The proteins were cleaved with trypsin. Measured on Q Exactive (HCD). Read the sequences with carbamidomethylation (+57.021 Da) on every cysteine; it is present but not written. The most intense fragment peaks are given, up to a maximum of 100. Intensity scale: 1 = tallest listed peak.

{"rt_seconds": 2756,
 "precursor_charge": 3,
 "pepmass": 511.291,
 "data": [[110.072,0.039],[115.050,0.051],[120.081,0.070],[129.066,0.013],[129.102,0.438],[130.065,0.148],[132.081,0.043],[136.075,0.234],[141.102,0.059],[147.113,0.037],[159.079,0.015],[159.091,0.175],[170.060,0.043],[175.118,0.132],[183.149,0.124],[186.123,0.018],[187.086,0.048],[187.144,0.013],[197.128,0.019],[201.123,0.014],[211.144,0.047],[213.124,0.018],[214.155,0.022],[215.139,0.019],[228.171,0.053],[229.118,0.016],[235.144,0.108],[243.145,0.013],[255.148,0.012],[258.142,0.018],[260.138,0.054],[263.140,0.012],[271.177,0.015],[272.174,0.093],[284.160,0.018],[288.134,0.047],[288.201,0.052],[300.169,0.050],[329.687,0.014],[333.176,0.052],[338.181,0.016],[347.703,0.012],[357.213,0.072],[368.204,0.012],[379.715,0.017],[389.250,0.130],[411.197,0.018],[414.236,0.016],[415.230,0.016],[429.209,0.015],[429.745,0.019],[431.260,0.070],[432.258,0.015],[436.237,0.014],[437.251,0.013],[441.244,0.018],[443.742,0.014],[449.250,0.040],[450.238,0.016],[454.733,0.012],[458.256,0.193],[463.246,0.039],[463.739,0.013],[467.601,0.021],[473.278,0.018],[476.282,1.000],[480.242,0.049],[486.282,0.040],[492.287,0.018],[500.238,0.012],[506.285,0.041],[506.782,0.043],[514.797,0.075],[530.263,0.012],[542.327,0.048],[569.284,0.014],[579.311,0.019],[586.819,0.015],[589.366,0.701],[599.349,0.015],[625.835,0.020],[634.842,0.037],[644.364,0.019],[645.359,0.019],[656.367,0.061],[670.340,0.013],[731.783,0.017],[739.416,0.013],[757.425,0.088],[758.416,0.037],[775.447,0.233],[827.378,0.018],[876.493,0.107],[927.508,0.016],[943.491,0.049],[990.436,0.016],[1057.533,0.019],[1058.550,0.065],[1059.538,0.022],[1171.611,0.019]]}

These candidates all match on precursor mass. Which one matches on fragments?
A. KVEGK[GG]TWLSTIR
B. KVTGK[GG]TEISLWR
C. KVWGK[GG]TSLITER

A: KVEGK[GG]TWLSTIR. Count of matched b and y ions: 13 for A, 4 for B and 3 for C.

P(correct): 99%
Matched peaks: {"159.091": "imm W", "175.118": "y1", "186.123": "y3-18(2+)", "187.144": "TI-28 internal", "197.128": "TI-18 internal", "201.123": "LS internal", "211.144": "b2-17", "215.139": "TI internal", "228.171": "b2", "229.118": "VE internal", "260.138": "TW-28 internal", "271.177": "y2-17", "272.174": "GK[GG]-28 internal", "288.134": "TW internal", "288.201": "y2", "300.169": "GK[GG] internal", "357.213": "b3", "379.715": "y6-17(2+)", "389.250": "y3", "411.197": "EGK[GG]-18 internal", "414.236": "b4", "429.209": "EGK[GG] internal", "429.745": "y7-18(2+)", "463.246": "b7-18(2+)", "463.739": "b7-17(2+)", "476.282": "y4", "589.366": "y5", "656.367": "b5", "739.416": "b6-18", "757.425": "b6", "758.416": "y6-17", "775.447": "y6", "876.493": "y7", "943.491": "b7"}